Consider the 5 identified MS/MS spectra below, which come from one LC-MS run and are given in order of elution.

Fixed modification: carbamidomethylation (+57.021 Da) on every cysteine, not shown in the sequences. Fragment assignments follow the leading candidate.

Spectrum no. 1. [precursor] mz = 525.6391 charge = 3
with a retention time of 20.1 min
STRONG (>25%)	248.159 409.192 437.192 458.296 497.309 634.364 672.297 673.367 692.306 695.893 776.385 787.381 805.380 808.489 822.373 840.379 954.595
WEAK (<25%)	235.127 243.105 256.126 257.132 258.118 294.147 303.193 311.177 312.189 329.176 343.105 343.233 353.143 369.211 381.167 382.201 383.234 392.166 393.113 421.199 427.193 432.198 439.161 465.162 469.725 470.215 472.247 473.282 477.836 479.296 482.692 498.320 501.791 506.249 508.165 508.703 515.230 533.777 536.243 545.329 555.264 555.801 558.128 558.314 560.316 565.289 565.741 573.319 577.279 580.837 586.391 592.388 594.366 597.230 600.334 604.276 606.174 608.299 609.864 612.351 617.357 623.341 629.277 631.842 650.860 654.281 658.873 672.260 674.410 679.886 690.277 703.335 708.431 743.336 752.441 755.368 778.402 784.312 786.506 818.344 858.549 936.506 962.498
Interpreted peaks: y4 = 458.296 | y9 = 954.595 | y14 2+ = 695.893 | y2 = 248.159 | y13-NH3 2+ = 658.873 | b7-NH3 = 604.276 | y5 = 586.391 | y7 = 786.506 | y15 2+ = 752.441 | y3-H2O = 343.233
Proposed peptide: ALGNAGHPASIKPITK
Assignment confidence: 90%
Alternative assignments: nothing close

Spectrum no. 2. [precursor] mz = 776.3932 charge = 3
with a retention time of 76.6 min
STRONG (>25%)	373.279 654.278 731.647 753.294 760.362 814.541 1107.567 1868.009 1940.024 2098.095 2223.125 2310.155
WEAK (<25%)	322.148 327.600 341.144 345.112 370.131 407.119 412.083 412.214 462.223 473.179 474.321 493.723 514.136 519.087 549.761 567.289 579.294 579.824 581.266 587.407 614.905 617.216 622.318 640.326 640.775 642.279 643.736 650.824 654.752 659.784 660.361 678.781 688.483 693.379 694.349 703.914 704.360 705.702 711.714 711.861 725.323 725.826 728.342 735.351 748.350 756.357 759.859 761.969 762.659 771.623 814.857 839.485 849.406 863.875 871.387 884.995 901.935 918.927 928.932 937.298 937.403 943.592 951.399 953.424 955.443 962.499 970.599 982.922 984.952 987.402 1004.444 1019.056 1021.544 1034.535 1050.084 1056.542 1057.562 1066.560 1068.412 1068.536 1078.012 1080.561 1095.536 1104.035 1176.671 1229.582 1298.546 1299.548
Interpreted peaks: y18 = 2098.095 | y16 = 1940.024 | y7 = 814.541 | y3 = 373.279 | b11-H2O 2+ = 640.775 | y10-H2O 2+ = 579.824 | y10 = 1176.671 | b16-NH3 2+ = 918.927 | b4-H2O = 370.131 | b9-NH3 = 987.402 | b11 iso1 = 1299.548 | b9-H2O 2+ = 493.723 | y5 = 587.407 | b11 = 1298.546 | y4 = 474.321 | b9 = 1004.444
Proposed peptide: NDGTAERPYFM(ox)SQNLLTILK
Assignment confidence: 90%
Alternative assignments: nothing close

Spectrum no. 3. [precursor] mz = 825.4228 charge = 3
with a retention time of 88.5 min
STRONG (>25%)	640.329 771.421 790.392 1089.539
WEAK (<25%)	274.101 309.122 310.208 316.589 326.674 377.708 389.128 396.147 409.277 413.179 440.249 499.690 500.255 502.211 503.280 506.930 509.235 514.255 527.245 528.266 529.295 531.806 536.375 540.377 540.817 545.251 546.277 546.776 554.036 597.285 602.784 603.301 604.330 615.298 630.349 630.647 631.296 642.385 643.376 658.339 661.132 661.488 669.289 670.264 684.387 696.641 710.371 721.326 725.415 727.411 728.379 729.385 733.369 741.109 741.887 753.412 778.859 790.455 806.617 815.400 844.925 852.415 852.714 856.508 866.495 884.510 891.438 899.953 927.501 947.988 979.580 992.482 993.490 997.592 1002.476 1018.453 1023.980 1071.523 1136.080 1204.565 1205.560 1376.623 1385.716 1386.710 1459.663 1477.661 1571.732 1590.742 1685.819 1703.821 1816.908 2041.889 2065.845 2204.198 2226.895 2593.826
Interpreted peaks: y10 = 1089.539 | b8 = 771.421 | y7 = 790.392 | b7-H2O = 640.329 | b7 = 658.339 | y8 = 891.438 | b9 = 884.510 | y15 = 1590.742 | b10 = 997.592 | b8-H2O = 753.412 | b9-H2O = 866.495 | y14 = 1477.661 | y16 = 1703.821 | b6-H2O = 527.245 | y17 = 1816.908 | y6 = 733.369 | y4 = 503.280 | y16 2+ = 852.415 | y5 = 604.330 | y16-H2O = 1685.819 | internal TDGD = 389.128 | b6 = 545.251 | y10-H2O = 1071.523 | y14-H2O = 1459.663 | y11 iso1 = 1205.560 | y11 = 1204.565 | b3 = 274.101 | y13 = 1376.623 | b10-H2O = 979.580 | y12 2+ = 631.296 | y22-NH3 2+ = 1136.080 | a9 = 856.508 | y17-H2O 2+ = 899.953 | y9 iso1 = 993.490 | y9 = 992.482 | b14 iso1 = 1386.710 | y11 2+ = 602.784 | b14 = 1385.716
Proposed peptide: EGSASLLILLTDGDPTTGETNLEK
Assignment confidence: 99%
Alternative assignments: nothing close

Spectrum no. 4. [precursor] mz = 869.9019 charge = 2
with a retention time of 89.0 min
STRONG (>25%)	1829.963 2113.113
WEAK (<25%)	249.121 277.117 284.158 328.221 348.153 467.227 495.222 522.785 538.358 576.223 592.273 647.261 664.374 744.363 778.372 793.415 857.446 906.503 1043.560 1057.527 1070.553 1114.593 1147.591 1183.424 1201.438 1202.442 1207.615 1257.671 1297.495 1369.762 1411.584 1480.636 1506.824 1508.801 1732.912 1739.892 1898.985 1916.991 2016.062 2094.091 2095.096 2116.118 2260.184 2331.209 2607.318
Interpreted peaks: y3 = 328.221 | y5 = 538.358 | b11 iso1 = 1202.442 | b11-H2O = 1183.424 | b6 = 647.261 | b13 = 1411.584 | b5 = 576.223 | b11 = 1201.438
Proposed peptide: NMCGLAGCSSYPLPVL
Assignment confidence: 90%
Alternative assignments: nothing close
Likely co-fragmented peptide: FEAFPVSPPEHIAAAHIETFAVAR, 3+, precursor 869.78. Ions: b2 = 277.117 | b3 = 348.153 | b4 = 495.222 | b5 = 592.273 | y6 = 664.374 | b7 = 778.372 | y7 = 793.415 | y8 = 906.503 | y9 = 1043.560 | y10 = 1114.593 | y16 = 1732.912 | y17 = 1829.963 | y18 = 1916.991 | y19 = 2016.062 | y20 = 2113.113 | y21 = 2260.184 | y22 = 2331.209

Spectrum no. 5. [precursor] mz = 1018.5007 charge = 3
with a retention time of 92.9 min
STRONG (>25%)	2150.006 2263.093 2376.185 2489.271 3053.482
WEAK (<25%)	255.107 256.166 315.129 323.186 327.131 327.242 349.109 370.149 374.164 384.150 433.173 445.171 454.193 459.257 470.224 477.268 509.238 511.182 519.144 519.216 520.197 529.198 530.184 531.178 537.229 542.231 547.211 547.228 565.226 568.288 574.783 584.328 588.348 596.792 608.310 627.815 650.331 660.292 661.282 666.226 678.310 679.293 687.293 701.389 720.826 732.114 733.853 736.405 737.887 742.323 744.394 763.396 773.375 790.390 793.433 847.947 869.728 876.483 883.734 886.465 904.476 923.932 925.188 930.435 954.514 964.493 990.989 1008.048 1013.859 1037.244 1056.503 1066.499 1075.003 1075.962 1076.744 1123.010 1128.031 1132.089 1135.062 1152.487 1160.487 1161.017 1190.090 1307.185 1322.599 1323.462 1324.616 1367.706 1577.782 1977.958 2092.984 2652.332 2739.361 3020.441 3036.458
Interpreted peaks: y20 = 2150.006 | p = 3053.482 | y21 = 2263.093 | y22 = 2376.185 | y23 = 2489.271 | y19 = 2092.984 | b8 = 904.476 | y25 = 2739.361 | b7-H2O = 773.375 | y24 = 2652.332 | b6-H2O = 660.292 | b6 = 678.310 | b5-H2O = 547.211 | y18 = 1977.958 | b8-H2O = 886.465 | b5 = 565.226 | y14 = 1577.782 | a5 = 537.229 | b19-H2O 2+ = 990.989 | a8 = 876.483 | internal SYLL = 477.268 | b6-NH3 = 661.282 | b3 = 315.129 | y6 = 736.405 | y10 2+ = 596.792 | b4-H2O = 384.150 | y20-H2O 2+ = 1066.499
Proposed peptide: EGQSYLLIGDTADLIQSGHGFDYVLGER
Assignment confidence: 90%
Alternative assignments: nothing close

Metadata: Proteins were cut into peptides with trypsin. Instrument of acquisition: timsTOF Pro.